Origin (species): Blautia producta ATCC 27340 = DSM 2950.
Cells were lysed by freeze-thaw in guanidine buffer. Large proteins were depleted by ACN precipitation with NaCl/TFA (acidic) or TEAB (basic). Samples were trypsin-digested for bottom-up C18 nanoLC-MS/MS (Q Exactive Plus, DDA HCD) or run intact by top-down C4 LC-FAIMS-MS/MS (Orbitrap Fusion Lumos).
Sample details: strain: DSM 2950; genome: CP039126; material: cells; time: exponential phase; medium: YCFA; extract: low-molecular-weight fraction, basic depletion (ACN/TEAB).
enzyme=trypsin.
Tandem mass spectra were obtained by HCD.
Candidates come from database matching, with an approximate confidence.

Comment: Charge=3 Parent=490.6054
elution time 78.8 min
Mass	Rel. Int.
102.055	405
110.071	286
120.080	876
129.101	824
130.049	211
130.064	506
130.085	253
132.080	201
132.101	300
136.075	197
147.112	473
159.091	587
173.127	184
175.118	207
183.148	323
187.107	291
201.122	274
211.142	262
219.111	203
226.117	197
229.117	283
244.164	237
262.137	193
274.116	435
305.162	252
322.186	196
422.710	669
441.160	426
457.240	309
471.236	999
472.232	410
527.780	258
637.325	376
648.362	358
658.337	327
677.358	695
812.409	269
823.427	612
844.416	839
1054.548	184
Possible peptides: {"IHAHGAAWPLVANL": "90%"}
Precursor error: +0.3 ppm; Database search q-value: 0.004; Protein's organism: Blautia producta; Cleavage: one end was not made by the enzyme; Stretches of unproven order: I1-A3, H4-A7, V11-N13
Peak assignments: y(1) at 132.101, b(3) at 322.186, b(7) at 658.337, b(8) at 844.416, b(8)++ at 422.710, b(9)++ at 471.236, b(10) at 1054.548, b(10)++ at 527.780, y(2)-NH3 at 229.117, immonium H at 110.071, immonium W at 159.091